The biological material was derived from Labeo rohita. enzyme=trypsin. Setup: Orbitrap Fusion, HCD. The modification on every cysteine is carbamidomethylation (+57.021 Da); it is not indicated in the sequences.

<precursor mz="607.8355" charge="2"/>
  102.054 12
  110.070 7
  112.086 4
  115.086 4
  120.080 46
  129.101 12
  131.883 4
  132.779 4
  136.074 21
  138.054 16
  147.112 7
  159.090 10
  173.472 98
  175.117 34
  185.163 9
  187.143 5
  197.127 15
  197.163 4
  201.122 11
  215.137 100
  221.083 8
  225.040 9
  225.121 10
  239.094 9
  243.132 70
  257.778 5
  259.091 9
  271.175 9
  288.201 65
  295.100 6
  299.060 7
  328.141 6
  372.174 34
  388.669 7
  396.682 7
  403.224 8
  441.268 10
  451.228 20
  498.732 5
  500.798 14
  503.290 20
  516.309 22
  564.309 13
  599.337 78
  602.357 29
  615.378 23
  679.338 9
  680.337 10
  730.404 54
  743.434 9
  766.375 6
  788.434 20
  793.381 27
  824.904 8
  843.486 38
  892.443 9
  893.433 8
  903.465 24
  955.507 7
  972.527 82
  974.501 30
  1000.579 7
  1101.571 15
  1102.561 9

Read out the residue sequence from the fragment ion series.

The 2+ precursor ion, m/z 607.8355, has neutral mass 1213.656 Da.

Series: y; read from: C-terminus; start: water plus a proton (19.018):
y1 175.117: +156.099 = R
y2 288.201: +113.084 = L/I
y3 403.224: +115.023 = D
y4 516.309: +113.085 = L/I
y5 615.378: +99.069 = V
y6 730.404: +115.026 = D
y7 843.486: +113.082 = L/I
y8 972.527: +129.041 = E
y9 1101.571: +129.044 = E
Gap between the last y ion and the whole peptide (MH+): 113.09 = L/I

In the b series, reading runs from the N-terminus and begins at a proton (1.007):
b2 243.132: +242.125 = perhaps E + L/I, or K + N (order unknown)
b3 372.174: +129.042 = E

The assignment is LEEIDVLDIR, and calculation gives its mass as 1213.655 Da. The steps do not tell L from I, so the letters chosen there are not shown by the ladders.

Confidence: 99%
Marked peaks: imm(E) 102.054 | imm(R-NH3) 112.086 | y1 175.117 | a2 215.137 | b2-H2O 225.121 | b2 243.132 | EE internal 259.091 | y2-NH3 271.175 | y2 288.201 | b3 372.174 | y3 403.224 | IDVL internal 441.268 | y4 516.309 | y5 615.378 | y6 730.404 | y7 843.486 | y8-NH3 955.507 | y8 972.527 | y9 1101.571
Probable second peptide in the scan: ELADWVTNLR, 2+, precursor 608.82. Ions: y4 503.290 | y5 602.357 | y6 788.434 | y7 903.465 | y8 974.501